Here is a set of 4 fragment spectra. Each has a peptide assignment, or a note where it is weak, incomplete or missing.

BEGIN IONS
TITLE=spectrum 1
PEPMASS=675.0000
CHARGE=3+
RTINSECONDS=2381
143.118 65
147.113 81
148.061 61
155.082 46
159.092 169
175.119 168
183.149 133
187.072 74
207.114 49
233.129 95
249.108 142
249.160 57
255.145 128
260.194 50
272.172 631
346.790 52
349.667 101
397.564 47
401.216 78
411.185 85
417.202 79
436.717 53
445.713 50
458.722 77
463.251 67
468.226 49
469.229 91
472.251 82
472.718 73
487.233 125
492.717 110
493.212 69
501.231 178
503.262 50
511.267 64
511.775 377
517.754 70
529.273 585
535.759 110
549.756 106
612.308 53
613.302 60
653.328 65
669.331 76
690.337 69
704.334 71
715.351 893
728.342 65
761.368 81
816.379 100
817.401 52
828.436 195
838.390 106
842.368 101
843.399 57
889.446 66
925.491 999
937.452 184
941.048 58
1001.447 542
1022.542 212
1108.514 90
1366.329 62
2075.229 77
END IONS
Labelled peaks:
175.119 → y1 +R
272.172 → y2 +P
401.216 → y3 +E
472.251 → y4 +A
529.273 → y5 +G
715.351 → y6 +W
828.436 → y7 +I
925.491 → y8 +P
463.251 → y8 2+
1022.542 → y9 +P
511.775 → y9 2+
511.267 → b4
612.308 → b5 +T
669.331 → b6 +G
816.379 → b7 +M(+15.99)
472.718 → b8 2+ +Q
1001.447 → b9 +G
501.231 → b9 2+
549.756 → b10 2+ +P
255.145 → y2-NH3
349.667 → y6-NH3 2+
503.262 → y9-NH3 2+
937.452 → b9-CH4SO
492.717 → b9-NH3 2+
233.129 → a2
155.082 → internal GP
159.092 → imm W
Possible sequences:
- YPIHTGM(+15.99)QGPPIWGAEPR, near certain, 99%

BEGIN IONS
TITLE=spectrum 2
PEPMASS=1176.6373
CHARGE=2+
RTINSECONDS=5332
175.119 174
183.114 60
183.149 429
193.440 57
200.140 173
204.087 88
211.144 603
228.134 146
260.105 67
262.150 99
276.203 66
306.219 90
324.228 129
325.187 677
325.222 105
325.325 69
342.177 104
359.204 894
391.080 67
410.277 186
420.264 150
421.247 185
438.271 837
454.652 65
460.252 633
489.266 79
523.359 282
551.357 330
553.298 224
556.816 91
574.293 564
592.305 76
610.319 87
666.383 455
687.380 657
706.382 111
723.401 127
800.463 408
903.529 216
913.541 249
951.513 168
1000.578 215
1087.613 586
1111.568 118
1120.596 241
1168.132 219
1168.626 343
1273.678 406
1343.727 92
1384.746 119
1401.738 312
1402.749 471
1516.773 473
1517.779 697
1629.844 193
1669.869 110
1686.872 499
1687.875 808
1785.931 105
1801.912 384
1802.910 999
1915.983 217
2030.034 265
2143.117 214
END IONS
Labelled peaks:
175.119 → y1 +R
262.150 → y2 +S
359.204 → y3 +P
460.252 → y4 +T
574.293 → y5 +N
687.380 → y6 +L
800.463 → y7 +L
913.541 → y8 +L
1000.578 → y9 +S
1087.613 → y10 +S
1273.678 → y11 +W
1401.738 → y12 +Q
1516.773 → y13 +D
1629.844 → y14 +L
1686.872 → y15 +G
1801.912 → y16 +D
211.144 → b2 +LP
324.228 → b3 +L
438.271 → b4 +N
551.357 → b5 +I
666.383 → b6 +D
723.401 → b7 +G
951.513 → b9 +LD
342.177 → y3-NH3
1669.869 → y15-NH3
1111.568 → y20-NH3 2+
306.219 → b3-H2O
420.264 → b4-H2O
421.247 → b4-NH3
706.382 → b7-NH3
183.149 → a2
410.277 → a4
523.359 → a5
1168.132 → precursor-NH3 2+
200.140 → internal LN-CO
228.134 → internal LN
325.187 → internal PLN
553.298 → internal PLNID
610.319 → internal PLNIDG
1168.626 → precursor-NH3 2+ isotope
1402.749 → y12 isotope
1517.779 → y13 isotope
1687.875 → y15 isotope
Possible sequences:
- LPLNIDGLDQWSSLLLNTPSR, near certain, 99%

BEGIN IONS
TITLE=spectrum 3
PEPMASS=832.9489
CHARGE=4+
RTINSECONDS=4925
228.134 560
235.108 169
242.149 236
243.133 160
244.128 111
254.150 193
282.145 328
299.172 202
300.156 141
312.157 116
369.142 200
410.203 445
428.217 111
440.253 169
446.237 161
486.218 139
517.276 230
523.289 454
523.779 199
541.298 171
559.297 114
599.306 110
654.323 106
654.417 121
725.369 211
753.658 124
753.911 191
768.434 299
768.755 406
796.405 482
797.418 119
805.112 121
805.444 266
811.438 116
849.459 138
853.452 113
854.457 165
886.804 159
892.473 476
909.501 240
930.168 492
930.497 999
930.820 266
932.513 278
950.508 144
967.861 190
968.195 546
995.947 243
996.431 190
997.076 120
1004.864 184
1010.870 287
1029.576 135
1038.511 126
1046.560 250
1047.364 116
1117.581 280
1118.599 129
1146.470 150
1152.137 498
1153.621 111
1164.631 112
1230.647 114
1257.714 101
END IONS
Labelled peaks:
446.237 → y5
517.276 → y6 +A
654.323 → y7 +H
725.369 → y8 +A
796.405 → y9 +A
909.501 → y10 +L
1046.560 → y11 +H
523.779 → y11 2+
1117.581 → y12 +A
559.297 → y12 2+
1230.647 → y13 +L
753.911 → y15 2+ +LY
932.513 → y18 2+ +PLF
1152.137 → y22 2+
768.434 → y22 3+
849.459 → y24 3+ +DQ
930.168 → y26 3+ +IE
967.861 → y27 3+ +L
300.156 → b3 +EAV
428.217 → b4 +Q
541.298 → b5 +L
892.473 → b24 3+
282.145 → b3-H2O
410.203 → b4-H2O
523.289 → b5-H2O
228.134 → internal VQ
242.149 → internal QL
243.133 → internal IE
244.128 → internal DK
299.172 → internal AVQ
312.157 → internal PVD
440.253 → internal PVDK
486.218 → internal IEDQ
930.497 → y26 3+ isotope
968.195 → y27 3+ isotope
Possible sequences:
- EAVQLIEDQPVDKPLFLYLAHLAAHAGNAGK, near certain, 99%

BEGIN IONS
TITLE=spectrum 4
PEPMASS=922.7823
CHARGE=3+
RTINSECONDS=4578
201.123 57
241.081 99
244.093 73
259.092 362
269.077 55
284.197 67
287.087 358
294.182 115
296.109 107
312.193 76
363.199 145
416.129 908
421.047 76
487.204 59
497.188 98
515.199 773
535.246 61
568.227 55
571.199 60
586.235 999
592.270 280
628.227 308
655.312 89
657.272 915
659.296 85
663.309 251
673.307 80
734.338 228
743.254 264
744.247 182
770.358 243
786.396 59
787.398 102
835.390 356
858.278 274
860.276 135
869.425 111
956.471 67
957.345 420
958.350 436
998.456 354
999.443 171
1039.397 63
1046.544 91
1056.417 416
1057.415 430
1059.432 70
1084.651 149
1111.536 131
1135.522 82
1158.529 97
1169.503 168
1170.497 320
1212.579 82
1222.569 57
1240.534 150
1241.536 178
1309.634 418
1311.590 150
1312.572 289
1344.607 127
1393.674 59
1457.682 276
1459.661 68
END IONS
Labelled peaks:
363.199 → y3 +TSR
535.246 → y5 +GD
592.270 → y6 +G
663.309 → y7 +A
734.338 → y8 +A
835.390 → y9 +T
998.456 → y10 +Y
1111.536 → y11 +L
1212.579 → y12 +T
1309.634 → y13 +P
655.312 → y13 2+
956.471 → b8
1158.529 → b10 +SD
1344.607 → b11 +W
1457.682 → b12 +L
294.182 → internal LPT-H2O
312.193 → internal LPT
Possible sequences:
- VSLQM(+15.99)MHISDWLPTLYTAAGGDTSR, toss-up, 60%
- VSLQMM(+15.99)HISDWLPTLYTAAGGDTSR, toss-up, 40%
Too few site-determining ions to place the modification firmly.

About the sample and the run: The sample analysed here came from Diaphorina citri. Whole psyllids cryoground, TCA/acetone precipitation, urea/TEAB resuspension, DTT reduction, MMTS alkylation, trypsin digestion, MCX SPE cleanup; LC-MS/MS on a Q Exactive. enzyme=trypsin. Spectrometer: Q Exactive.